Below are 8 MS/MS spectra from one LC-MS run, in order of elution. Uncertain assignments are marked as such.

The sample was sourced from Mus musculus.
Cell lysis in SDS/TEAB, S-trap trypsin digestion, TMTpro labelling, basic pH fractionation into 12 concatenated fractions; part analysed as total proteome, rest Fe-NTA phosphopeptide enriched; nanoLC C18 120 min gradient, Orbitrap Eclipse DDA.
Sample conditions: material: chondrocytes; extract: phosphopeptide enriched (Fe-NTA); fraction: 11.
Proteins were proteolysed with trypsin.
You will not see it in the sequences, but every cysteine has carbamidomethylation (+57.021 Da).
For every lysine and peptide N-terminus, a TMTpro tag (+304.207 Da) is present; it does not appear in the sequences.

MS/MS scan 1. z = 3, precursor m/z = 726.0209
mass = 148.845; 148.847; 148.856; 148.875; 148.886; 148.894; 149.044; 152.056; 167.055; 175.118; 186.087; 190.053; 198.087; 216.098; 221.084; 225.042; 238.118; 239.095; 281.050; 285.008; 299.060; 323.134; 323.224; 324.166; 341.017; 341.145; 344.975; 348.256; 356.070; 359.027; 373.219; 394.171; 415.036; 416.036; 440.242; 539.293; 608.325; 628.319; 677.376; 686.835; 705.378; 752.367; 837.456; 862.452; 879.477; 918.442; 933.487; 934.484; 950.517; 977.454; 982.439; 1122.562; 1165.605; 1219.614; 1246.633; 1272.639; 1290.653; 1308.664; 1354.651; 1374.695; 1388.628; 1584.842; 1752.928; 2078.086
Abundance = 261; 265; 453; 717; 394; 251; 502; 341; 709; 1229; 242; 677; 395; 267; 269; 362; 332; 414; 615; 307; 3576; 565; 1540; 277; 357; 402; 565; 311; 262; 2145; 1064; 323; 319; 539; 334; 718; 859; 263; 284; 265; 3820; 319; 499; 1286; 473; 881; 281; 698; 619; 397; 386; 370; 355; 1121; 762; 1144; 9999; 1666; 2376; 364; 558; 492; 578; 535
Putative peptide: AGGAS(ph)PAASSTTQPPAQHR (moderate); AGGASPAAS(ph)STTQPPAQHR (very low)
Peak labels under the best match: 175.118 y1, 348.256 a1, 608.325 y5, 705.378 y6, 934.484 y8, 1122.562 y10

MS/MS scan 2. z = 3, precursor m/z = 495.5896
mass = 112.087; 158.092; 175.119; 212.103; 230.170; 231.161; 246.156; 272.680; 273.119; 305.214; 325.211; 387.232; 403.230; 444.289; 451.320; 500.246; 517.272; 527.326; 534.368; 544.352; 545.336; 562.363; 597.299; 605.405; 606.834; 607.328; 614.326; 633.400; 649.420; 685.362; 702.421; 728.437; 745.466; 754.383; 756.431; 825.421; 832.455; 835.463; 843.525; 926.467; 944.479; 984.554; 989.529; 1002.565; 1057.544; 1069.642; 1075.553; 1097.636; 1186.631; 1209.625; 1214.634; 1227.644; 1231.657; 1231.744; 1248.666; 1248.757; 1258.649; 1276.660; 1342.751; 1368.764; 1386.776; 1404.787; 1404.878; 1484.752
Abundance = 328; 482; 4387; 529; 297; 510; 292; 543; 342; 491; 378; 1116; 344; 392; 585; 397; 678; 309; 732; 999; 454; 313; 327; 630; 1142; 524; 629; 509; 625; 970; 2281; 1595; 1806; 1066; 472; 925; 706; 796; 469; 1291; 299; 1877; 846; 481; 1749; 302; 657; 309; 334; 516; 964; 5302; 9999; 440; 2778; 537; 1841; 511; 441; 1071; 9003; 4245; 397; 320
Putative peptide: RTAS(ph)APNLDR (very high)
Mods: phosphorylation on S4
Chemical formula: C52[13C]7H103N18[15N]2O22P
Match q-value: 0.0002
Peak labels: 112.087 imm(R-NH3), 158.092 y1-NH3, 175.119 y1, 231.161 b1^2, 272.680 b2-H2O^2, 273.119 y2-NH3, 305.214 tag ion, 387.232 b5-H3PO4^2, 403.230 y3, 500.246 y4-NH3, 517.272 y4, 534.368 a2, 544.352 b2-H2O, 545.336 b2-NH3, 562.363 b2, 597.299 y5-NH3, 605.405 a3, 606.834 b9-H3PO4^2, 614.326 y5, 633.400 b3, 685.362 y6, 702.421 b4-H3PO4, 754.383 y7-H3PO4, 825.421 y8-H3PO4, 926.467 y9-H3PO4, 984.554 b7-H3PO4, 1097.636 b8-H3PO4, 1484.752 p

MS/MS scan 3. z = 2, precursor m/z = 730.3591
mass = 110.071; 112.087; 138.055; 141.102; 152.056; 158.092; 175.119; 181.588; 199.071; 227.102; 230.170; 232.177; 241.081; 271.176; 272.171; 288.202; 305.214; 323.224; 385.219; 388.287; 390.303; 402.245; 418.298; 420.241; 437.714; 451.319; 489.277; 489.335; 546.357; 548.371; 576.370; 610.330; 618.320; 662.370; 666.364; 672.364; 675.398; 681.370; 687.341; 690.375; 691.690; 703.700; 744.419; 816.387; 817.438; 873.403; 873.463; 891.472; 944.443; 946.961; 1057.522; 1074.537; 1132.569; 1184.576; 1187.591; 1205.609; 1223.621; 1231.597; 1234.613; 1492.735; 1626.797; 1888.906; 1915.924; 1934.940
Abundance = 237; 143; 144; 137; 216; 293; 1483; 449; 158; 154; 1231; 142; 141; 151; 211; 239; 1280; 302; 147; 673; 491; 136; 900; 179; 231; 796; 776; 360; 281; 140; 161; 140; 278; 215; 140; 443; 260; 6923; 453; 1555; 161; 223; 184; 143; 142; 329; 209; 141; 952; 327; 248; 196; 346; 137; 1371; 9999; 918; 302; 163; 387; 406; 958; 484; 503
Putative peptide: LAGES(ph)ESNLR (very high)
Mods: phosphorylation on S5
Chemical formula: C51[13C]7H100N15[15N]2O24P
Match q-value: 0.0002
Peak labels: 112.087 imm(R-NH3), 158.092 y1-NH3, 175.119 y1, 271.176 y2-NH3, 288.202 y2, 305.214 tag ion, 385.219 y3-NH3, 390.303 a1, 402.245 y3, 418.298 b1, 489.277 y4, 489.335 b2, 546.357 b3, 618.320 y5, 675.398 b4, 681.370 p-H3PO4^2, 687.341 y6-H3PO4, 744.419 b5-H3PO4, 816.387 y7-H3PO4, 873.403 y8-H3PO4, 873.463 b6-H3PO4, 944.443 y9-H3PO4, 1074.537 b8-H3PO4

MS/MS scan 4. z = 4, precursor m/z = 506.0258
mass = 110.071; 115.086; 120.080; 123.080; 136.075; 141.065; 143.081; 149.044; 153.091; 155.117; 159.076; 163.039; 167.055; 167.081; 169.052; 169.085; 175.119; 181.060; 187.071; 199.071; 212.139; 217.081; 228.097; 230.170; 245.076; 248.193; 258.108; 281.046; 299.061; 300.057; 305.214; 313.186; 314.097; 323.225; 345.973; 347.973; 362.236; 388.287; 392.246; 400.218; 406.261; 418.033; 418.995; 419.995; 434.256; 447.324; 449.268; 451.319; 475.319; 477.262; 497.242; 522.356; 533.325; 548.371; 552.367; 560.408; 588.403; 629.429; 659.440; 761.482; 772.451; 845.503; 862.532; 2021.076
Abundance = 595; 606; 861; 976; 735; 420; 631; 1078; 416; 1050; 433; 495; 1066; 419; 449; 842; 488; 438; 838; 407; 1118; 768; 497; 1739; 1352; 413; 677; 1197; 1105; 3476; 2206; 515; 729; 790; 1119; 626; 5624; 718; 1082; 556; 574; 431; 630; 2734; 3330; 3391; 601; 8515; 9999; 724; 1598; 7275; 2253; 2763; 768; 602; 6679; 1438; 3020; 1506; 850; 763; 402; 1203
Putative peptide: GILAADESTGS(ph)IAK (moderate); GILAADES(ph)TGSIAK (very low); GILAADEST(ph)GSIAK (very low)
Peak labels under the best match: 115.086 internal AA-CO, 141.065 internal TG-H2O, 143.081 internal AA, 159.076 internal TG, 187.071 internal AD, 199.071 internal ES-H2O, 217.081 internal ES, 245.076 internal DE, 258.108 internal AAD, 305.214 tag ion, 362.236 b1, 447.324 a2, 451.319 y1, 475.319 b2, 522.356 y2, 560.408 a3, 588.403 b3, 659.440 b4, 761.482 y5-H3PO4, 845.503 b6, 862.532 y6-H3PO4, 2021.076 p

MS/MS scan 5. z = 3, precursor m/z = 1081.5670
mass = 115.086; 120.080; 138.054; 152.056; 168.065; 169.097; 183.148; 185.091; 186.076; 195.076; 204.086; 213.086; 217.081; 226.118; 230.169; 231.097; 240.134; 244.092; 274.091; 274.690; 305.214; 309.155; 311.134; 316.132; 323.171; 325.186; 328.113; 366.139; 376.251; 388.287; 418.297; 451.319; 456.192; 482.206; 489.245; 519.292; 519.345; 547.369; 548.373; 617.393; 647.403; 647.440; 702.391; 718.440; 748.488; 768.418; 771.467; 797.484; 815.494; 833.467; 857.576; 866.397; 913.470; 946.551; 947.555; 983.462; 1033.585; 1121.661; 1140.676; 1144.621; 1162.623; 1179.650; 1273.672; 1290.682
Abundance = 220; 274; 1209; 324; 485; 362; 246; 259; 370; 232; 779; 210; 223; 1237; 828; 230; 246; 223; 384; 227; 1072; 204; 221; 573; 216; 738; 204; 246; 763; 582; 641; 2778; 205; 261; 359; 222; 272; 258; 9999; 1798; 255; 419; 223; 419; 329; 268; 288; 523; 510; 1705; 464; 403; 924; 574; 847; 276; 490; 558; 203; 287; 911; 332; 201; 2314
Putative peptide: LTQADISEQPAM(ox)TTVVPQVPTS(ph)PK (very high)
Mods: oxidation on M12 and phosphorylation on S22
Chemical formula: C126[13C]14H235N30[15N]4O48PS
Peak labels: 169.097 internal PA, 217.081 internal SE, 226.118 internal QP, 274.690 y2^2, 305.214 tag ion, 316.132 internal PAM(ox), 325.186 internal VPQ, 418.297 b1, 451.319 y1, 519.345 b2, 548.373 y2, 617.393 y3-H3PO4, 647.403 b3, 718.440 b4, 815.494 y5-H3PO4, 833.467 b5, 913.470 y5, 946.551 b6, 1033.585 b7, 1144.621 b8-H2O, 1162.623 b8, 1290.682 b9

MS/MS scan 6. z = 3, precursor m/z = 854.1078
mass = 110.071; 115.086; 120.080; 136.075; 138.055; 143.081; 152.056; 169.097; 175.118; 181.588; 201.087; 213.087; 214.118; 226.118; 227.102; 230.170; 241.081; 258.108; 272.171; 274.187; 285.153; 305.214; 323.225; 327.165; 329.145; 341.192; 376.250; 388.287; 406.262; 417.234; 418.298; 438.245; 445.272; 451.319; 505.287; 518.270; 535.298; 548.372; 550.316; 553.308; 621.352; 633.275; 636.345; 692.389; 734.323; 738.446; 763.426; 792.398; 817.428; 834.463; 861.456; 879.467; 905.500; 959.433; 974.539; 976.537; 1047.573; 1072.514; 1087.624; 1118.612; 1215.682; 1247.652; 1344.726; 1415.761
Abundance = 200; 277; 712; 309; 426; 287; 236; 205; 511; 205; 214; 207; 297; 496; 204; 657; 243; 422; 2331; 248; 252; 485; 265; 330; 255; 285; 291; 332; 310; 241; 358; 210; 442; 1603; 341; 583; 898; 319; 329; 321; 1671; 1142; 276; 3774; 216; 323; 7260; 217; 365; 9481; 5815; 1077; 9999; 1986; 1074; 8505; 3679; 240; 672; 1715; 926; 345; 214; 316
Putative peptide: SSAAAAAAAAAEGALLPQTPPS(ph)PR (very high)
Mods: phosphorylation on S22
Chemical formula: C101[13C]7H180N29[15N]2O38P
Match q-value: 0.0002
Peak labels: 115.086 internal AA-CO, 143.081 internal AA, 175.118 y1, 201.087 internal AE, 214.118 internal AAA, 226.118 internal PQ, 258.108 internal AEG, 272.171 y2, 285.153 internal AAAA, 305.214 tag ion, 327.165 internal PQT, 329.145 internal AAEG, 341.192 y3-H3PO4, 438.245 y4-H3PO4, 535.298 y5-H3PO4, 550.316 b3, 621.352 b4, 633.275 y5, 636.345 y6-H3PO4, 692.389 b5, 734.323 y6, 763.426 b6, 834.463 b7, 861.456 y8-H3PO4, 905.500 b8, 959.433 y8, 974.539 y9-H3PO4, 976.537 b9, 1047.573 b10, 1072.514 y9, 1087.624 y10-H3PO4, 1118.612 b11, 1215.682 y12-H3PO4, 1247.652 b12, 1344.726 y13-H3PO4, 1415.761 y14-H3PO4

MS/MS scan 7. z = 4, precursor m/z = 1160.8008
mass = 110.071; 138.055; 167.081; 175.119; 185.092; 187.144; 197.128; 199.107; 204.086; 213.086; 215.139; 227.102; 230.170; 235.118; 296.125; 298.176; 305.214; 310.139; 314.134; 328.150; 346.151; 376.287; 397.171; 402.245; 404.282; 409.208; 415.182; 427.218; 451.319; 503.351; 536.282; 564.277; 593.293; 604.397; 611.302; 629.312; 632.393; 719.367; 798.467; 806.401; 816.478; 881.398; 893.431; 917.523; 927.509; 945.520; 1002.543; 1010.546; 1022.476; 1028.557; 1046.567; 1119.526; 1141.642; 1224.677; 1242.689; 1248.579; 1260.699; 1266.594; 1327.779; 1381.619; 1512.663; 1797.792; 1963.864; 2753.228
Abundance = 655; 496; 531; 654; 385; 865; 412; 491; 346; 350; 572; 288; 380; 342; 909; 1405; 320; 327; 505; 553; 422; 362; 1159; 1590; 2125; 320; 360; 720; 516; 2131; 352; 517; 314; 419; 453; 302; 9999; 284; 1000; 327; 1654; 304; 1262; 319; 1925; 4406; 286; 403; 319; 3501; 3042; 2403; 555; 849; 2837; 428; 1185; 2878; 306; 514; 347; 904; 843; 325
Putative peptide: VVEPSETLTIVSETPTEVHPEPS(ph)PSTMDFPESSTTDVQR (high); VVEPSETLTIVSET(ph)PTEVHPEPSPSTMDFPESSTTDVQR (very low)
Mods: phosphorylation on S23
Chemical formula: C190[13C]7H313N46[15N]2O76PS
Peak labels under the best match: 110.071 imm(H), 167.081 internal PS-H2O, 175.119 y1, 185.092 internal PS, 187.144 internal TL-CO, 197.128 internal TL-H2O, 199.107 internal TP, 215.139 internal TL, 227.102 internal EP, 235.118 internal HP, 296.125 internal EPS-H2O, 305.214 tag ion, 310.139 internal ETP-H2O, 314.134 internal EPS, 328.150 internal ETP, 376.287 a1, 402.245 y3, 404.282 b1, 415.182 internal PSET, 427.218 internal PTEV, 503.351 b2, 564.277 internal PTEVH, 604.397 a3, 629.312 internal PSETLT, 632.393 b3, 719.367 y6, 798.467 b5-H2O, 806.401 y7, 816.478 b5, 893.431 y8, 917.523 a6, 927.509 b6-H2O, 945.520 b6, 1022.476 y9, 1028.557 b7-H2O, 1046.567 b7, 1119.526 y10, 1141.642 b8-H2O, 1242.689 b9-H2O, 1248.579 y11-H2O, 1260.699 b9, 1266.594 y11, 1381.619 y12, 1512.663 y13, 1797.792 y16, 1963.864 y18-H3PO4, 2753.228 y25-H3PO4

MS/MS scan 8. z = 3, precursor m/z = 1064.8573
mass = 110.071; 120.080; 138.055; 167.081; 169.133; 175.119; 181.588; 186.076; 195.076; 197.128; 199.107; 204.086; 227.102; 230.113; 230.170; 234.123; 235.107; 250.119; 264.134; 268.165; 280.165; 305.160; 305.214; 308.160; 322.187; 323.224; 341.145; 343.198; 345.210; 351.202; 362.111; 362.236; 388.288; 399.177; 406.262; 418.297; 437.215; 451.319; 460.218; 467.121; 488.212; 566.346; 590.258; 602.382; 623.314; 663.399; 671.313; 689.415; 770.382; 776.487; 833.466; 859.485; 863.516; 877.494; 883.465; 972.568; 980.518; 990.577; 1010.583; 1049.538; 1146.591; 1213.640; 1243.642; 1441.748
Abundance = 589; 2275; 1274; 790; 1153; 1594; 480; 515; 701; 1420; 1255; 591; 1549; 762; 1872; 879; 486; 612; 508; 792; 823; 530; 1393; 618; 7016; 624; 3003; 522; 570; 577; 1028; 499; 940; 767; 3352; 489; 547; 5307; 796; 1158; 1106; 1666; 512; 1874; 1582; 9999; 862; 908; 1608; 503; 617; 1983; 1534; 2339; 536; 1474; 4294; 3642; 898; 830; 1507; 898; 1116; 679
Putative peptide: TPVSSTLPVATQS(ph)PTPPS(ph)PLFSVDFR (moderate); TPVSSTLPVAT(ph)QSPTPPS(ph)PLFSVDFR (very low)
Peak labels under the best match: 120.080 imm(F), 169.133 internal PV-CO, 175.119 y1, 197.128 internal PV, 199.107 internal PT, 230.113 internal TQ, 235.107 internal FS, 268.165 internal PVA, 305.160 y2-NH3, 305.214 tag ion, 322.187 y2, 362.111 internal PPS(ph), 406.262 b1, 437.215 y3, 602.382 b3, 623.314 y5, 671.313 y11^2, 689.415 b4, 770.382 y6, 859.485 b6-H2O, 877.494 b6, 883.465 y7, 972.568 b7-H2O, 980.518 y8, 990.577 b7, 1049.538 y9-H3PO4, 1146.591 y10-H3PO4, 1243.642 y11-H3PO4, 1441.748 y13-H3PO4